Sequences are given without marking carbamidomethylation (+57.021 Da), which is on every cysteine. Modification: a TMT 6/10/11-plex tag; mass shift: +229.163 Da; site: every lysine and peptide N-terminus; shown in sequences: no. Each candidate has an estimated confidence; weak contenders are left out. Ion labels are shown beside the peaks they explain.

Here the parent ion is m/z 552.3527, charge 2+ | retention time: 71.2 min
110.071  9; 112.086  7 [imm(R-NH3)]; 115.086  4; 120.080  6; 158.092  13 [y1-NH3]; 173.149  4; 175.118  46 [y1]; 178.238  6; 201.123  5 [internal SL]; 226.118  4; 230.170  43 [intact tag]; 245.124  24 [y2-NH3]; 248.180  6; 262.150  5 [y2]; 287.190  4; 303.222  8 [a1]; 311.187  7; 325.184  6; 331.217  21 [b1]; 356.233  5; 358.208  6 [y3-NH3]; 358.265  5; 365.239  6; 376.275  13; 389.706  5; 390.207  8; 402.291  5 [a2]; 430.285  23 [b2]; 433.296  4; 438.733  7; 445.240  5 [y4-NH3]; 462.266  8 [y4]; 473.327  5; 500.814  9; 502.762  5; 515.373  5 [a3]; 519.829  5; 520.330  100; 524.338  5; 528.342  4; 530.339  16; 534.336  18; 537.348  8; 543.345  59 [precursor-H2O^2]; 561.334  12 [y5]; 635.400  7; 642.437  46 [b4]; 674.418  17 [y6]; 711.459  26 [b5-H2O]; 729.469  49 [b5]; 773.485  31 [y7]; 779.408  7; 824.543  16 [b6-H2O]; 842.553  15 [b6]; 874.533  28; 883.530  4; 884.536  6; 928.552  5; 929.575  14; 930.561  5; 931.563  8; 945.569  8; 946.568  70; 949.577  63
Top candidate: TVLVSLSR (prob. 99%)
Share of listed intensity explained: 49%
Organism: Felis catus

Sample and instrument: Sample origin: Felis catus. Recorded for this sample: material: kidney cortex. Digested with trypsin. What were the spectra measured on? Orbitrap Fusion Lumos.